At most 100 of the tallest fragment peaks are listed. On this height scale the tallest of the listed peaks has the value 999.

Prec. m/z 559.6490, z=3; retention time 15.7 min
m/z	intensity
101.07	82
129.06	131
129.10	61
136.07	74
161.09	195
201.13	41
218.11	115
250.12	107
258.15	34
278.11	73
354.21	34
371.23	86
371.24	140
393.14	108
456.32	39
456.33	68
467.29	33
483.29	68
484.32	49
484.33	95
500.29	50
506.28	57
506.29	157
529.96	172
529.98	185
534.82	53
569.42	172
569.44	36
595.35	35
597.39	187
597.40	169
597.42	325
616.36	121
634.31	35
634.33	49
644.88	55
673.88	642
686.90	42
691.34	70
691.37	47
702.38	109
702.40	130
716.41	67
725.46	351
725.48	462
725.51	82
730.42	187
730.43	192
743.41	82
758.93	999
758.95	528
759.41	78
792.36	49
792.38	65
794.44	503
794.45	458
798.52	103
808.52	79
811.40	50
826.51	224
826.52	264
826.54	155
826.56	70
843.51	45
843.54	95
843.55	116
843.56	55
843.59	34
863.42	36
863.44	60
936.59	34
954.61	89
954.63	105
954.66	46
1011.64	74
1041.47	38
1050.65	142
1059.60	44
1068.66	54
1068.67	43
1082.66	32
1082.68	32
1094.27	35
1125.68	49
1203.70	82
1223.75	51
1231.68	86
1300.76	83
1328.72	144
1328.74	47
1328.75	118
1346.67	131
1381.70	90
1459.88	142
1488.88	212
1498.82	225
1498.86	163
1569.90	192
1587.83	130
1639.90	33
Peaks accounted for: 161.09 y2 +AA, 218.11 y3 +G, 371.24 b3 +LTR, 484.33 b4 +L, 597.40 b5 +L, 725.46 b6 +Q, 826.51 b7 +T, 954.61 b8 +K, 1068.66 b9 +N, 534.82 b9++, 1231.68 b10 +Y, 616.36 b10++, 673.88 b11++ +D, 1459.88 b12 +I, 730.42 b12++, 758.93 b13++ +G, 1587.83 b14 +A, 794.45 b14++, 354.21 b3-NH3, 467.29 b4-NH3, 808.52 b7-H2O, 936.59 b8-H2O, 1050.65 b9-H2O, 1328.72 b11-H2O, 1498.82 b13-H2O, 1569.90 b14-H2O, 456.33 a4, 569.42 a5, 798.52 a7, 250.12 int(NY-CO), 258.15 int(TR), 278.11 int(NY), 393.14 int(NYD), 101.07 Imm-Q, 136.07 Imm-Y
Peptide matches:
1. LTRLLQTKNYDIGAA	99%
Elemental formula: C74H125N21O23
Explained intensity: 47%
Bonds covered: 12 of 14
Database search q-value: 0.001
From protein: Sequestosome-1 (SQSTM1, Q13501)
Protein positions: 413-427
Measured neutral mass: 1675.925 Da
Order taken from the database: L1-R3

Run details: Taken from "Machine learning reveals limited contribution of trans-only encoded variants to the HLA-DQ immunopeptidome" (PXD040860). The sample originates from Homo sapiens. Sample conditions: run type: fraction series; strain: IHW09093; material: HLA-homozygous B lymphoblastoid cells; medium: RPMI with 15% fetal bovine serum and sodium pyruvate; extract: HLA-DQ-bound peptides (SPVL3 antibody affinity eluate); fraction: RP-HPLC fraction 20. No enzymatic digestion preceded the measurement of these peptides. The experiment used TripleTOF 5600 as its mass spectrometer.